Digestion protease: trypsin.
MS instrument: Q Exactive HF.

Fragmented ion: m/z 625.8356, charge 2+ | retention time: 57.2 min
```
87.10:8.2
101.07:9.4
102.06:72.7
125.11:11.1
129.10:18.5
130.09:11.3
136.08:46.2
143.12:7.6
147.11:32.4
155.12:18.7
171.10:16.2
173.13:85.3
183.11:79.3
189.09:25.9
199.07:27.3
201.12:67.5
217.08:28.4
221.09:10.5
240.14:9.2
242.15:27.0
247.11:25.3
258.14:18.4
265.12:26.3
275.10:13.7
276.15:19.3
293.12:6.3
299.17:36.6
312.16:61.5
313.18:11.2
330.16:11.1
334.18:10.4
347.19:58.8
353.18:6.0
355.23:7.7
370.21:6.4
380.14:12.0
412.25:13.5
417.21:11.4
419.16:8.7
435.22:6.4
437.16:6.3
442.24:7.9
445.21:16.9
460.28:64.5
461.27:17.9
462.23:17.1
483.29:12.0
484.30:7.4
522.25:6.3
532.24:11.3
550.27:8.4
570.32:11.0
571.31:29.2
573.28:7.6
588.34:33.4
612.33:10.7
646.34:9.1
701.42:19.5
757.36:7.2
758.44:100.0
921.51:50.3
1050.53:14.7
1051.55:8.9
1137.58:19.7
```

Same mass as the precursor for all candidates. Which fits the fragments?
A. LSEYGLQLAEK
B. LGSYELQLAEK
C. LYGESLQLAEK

A - LSEYGLQLAEK.

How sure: near certain, 99%
Annotation:
  758.44 y7
  173.13 a2
  183.11 b2-H2O
  102.06 immonium E
  201.12 b2
  460.28 y4
  312.16 b3-H2O
  347.19 y3
  921.51 y8
  136.08 immonium Y
  299.17 int. GLQ
  588.34 y5
  147.11 y1
  571.31 y5-NH3
  217.08 int. SE
  199.07 int. SE-H2O
  242.15 int. LQ
  189.09 int. SE-CO
  1137.58 y10
  701.42 y6
  276.15 y2
  129.10 y1-H2O
  258.14 y2-H2O
  462.23 int. YGLQ
  1050.53 y9
  275.10 int. EY-H2O
  380.14 int. SEY
  130.09 y1-NH3
  532.24 b5-H2O
  330.16 b3
  570.32 y5-H2O
  221.09 int. YG
  334.18 int. YGL
  101.07 immonium Q
  355.23 int. LQL
  293.12 int. EY